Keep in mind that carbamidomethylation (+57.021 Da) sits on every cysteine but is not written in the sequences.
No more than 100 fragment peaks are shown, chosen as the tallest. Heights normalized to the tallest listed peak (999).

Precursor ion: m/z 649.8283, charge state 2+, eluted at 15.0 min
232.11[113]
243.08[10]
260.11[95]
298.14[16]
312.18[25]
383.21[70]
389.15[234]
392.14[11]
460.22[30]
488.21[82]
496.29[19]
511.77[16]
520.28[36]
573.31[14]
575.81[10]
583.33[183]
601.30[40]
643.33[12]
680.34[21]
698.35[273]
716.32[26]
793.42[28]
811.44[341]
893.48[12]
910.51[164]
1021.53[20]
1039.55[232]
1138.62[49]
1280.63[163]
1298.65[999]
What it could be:
  CVEVLDSIAHR (99%)
Chemical formula: C54H91N17O18S
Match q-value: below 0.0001
Protein: Pyruvate kinase (Amuc_0431, B2UNF7)
Residues: 327-337
Species: Akkermansia muciniphila
Precursor neutral mass: 1297.642 Da
Peak annotations: 232.11 is a2+, 260.11 is b2+, 312.18 is y2+, 383.21 is y3+, 389.15 is b3+, 460.22 is a4+, 488.21 is b4+, 496.29 is y4+, 511.77 is y9-NH3++, 520.28 is y9++, 573.31 is a5+, 583.33 is y5+, 601.30 is b5+, 680.34 is y6-H2O+, 698.35 is y6+, 716.32 is b6+, 793.42 is y7-H2O+, 811.44 is y7+, 893.48 is y8-NH3+, 910.51 is y8+, 1021.53 is y9-H2O+, 1039.55 is y9+, 1138.62 is y10+, 1298.65 is precursor+

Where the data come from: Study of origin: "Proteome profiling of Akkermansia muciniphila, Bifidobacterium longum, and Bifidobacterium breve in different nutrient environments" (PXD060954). In terms of species, the sample is from Akkermansia muciniphila ATCC BAA-835. Sample conditions: strain: ATCC BAA-835; treatment: monoculture; medium: BHI base medium; material: cell pellet; time: 24 h. Digest: trypsin. What were the spectra measured on? timsTOF Pro.